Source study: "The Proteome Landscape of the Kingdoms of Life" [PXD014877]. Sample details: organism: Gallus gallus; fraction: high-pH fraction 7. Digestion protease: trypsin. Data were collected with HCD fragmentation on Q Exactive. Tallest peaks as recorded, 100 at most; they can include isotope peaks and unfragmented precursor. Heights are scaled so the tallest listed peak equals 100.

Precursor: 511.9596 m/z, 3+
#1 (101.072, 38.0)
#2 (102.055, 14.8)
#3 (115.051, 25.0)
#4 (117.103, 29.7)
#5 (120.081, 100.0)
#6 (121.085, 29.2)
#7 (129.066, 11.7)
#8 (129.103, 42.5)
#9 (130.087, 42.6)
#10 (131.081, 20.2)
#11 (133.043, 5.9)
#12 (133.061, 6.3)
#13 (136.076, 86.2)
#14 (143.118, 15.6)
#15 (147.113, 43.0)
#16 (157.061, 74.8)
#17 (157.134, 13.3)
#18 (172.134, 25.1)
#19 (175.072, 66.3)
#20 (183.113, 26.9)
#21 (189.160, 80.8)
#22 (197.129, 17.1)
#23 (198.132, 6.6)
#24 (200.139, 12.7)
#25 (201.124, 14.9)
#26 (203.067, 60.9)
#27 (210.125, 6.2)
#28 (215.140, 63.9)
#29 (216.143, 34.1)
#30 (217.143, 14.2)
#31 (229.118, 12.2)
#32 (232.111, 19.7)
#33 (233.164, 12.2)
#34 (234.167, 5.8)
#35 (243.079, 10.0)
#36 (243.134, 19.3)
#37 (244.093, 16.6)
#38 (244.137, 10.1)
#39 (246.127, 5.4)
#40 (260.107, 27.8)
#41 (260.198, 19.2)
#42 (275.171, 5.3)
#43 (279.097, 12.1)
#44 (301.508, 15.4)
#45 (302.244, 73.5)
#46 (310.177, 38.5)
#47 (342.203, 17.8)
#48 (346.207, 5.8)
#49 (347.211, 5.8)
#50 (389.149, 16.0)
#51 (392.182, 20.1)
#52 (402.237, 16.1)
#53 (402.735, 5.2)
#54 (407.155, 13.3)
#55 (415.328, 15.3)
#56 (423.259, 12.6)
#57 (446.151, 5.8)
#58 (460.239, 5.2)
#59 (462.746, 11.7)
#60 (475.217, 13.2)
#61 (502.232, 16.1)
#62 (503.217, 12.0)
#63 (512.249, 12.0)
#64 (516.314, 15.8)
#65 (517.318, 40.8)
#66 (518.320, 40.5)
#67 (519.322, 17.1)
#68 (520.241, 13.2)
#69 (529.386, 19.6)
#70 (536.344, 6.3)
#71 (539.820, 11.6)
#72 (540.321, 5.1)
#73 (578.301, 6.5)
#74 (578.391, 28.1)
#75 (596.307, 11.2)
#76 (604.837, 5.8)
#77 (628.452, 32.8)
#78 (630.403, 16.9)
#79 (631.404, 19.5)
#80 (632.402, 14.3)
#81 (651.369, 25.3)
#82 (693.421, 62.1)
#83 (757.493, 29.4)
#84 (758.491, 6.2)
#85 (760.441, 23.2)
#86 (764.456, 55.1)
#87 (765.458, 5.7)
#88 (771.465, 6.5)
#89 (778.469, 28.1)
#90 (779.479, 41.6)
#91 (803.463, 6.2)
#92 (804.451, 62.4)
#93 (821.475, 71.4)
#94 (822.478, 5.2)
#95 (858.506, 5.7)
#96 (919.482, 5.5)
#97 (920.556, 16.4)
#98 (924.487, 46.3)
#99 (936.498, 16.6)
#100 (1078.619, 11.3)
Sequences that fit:
#1 QVVESAYEVIRLK, 0.99
Calculated mass: 1532.8562 Da; Precursor mass error: +0.5 ppm; Matched intensity: 21%; Cleavages seen: 7 of 12; Order not fixed by the main ion series: Q1-E4, S5-A6, I10-R11
Identified fragments: 136.08 = Y immonium; 147.11 = y1; 130.09 = y1-17; 129.10 = y1-18; 310.18 = b3-17; 101.07 = a1; 628.45 = y5; 757.49 = y6; 529.39 = y4; 260.20 = y2; 920.56 = y7; 102.06 = E immonium; 200.14 = a2; 539.82 = y9(2+); 1078.62 = y9; 596.31 = b6-18; 210.13 = b2-18; 758.49 = y6 isotope; 540.32 = y9(2+) isotope